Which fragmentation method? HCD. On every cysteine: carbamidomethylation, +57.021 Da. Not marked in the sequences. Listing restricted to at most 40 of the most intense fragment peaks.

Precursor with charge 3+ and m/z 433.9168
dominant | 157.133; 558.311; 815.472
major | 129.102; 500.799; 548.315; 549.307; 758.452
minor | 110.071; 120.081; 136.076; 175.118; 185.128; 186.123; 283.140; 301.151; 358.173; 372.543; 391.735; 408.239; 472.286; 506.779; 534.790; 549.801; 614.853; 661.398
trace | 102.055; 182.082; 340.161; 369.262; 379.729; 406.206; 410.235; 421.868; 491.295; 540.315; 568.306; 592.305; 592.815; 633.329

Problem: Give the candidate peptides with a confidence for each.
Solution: AIDGKGPIGSKTR
Estimated probability: 0.99

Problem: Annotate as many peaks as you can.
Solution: 175.118 -> y1, 491.295 -> y4, 548.315 -> y5, 661.398 -> y6, 758.452 -> y7, 379.729 -> y7++, 815.472 -> y8, 408.239 -> y8++, 472.286 -> y9++, 500.799 -> y10++, 558.311 -> y11++, 372.543 -> y11+++, 614.853 -> y12++, 410.235 -> y12+++, 185.128 -> b2, 549.307 -> y11-H2O++, 549.801 -> y11-NH3++, 157.133 -> a2, 186.123 -> int GK, 301.151 -> int DGK, 358.173 -> int DGKG